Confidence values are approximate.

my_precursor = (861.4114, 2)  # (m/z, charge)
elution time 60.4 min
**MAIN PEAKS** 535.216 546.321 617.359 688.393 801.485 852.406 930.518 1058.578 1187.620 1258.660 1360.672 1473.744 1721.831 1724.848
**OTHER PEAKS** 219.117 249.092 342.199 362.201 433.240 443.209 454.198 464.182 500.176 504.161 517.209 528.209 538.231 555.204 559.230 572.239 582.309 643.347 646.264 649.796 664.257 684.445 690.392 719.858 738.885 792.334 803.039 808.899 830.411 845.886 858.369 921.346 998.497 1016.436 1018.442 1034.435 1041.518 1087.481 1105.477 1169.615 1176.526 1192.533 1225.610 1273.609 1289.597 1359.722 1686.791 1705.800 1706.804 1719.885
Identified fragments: -
Call: no reliable match
Observed mass: 1720.808 Da

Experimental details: Protein cleavage by trypsin. Instrument | timsTOF Pro.